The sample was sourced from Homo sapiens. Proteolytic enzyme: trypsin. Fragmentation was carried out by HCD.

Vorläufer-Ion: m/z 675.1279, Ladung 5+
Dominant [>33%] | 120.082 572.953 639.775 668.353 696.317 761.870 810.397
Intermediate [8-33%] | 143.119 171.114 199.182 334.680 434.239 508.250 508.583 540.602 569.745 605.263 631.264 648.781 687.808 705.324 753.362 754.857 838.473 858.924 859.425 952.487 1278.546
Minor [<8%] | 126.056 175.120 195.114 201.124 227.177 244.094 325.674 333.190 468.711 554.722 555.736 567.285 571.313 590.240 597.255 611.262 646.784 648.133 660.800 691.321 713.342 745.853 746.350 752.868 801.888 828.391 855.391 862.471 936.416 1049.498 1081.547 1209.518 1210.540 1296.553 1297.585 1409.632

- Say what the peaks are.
  imm(F) at 120.082; a(2) at 143.119; b(2) at 171.114; y(1) at 175.120; internal PP at 195.114; internal SI at 201.124; internal NE at 244.094; y(6)-H2O²⁺ at 325.674; y(3) at 333.190; y(6)²⁺ at 334.680; y(4) at 434.239; y(15)³⁺ at 508.250; y(15)³⁺ M+1 at 508.583; y(16)³⁺ at 540.602; b(10)²⁺ at 569.745; y(17)³⁺ at 572.953; b(11)²⁺ at 605.263; b(12)-H2O²⁺ at 639.775; b(12)²⁺ at 648.781; y(6) at 668.353; b(13)-H2O²⁺ at 696.317; b(13)²⁺ at 705.324; y(14)²⁺ at 713.342; b(14)-H2O²⁺ at 745.853; b(14)-NH3²⁺ at 746.350; y(15)-H2O²⁺ at 752.868; y(15)-NH3²⁺ at 753.362; b(14)²⁺ at 754.857; y(15)²⁺ at 761.870; y(16)-NH3²⁺ at 801.888; y(16)²⁺ at 810.397; b(15)²⁺ at 828.391; y(17)²⁺ at 858.924; y(17)²⁺ M+1 at 859.425; y(10) at 1081.547; b(11) at 1209.518; b(12)-H2O at 1278.546; b(12) at 1296.553; b(13) at 1409.632

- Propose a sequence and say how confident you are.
  VANEESEHNQASIVFPPPGASEENGLPHTSAR (99%)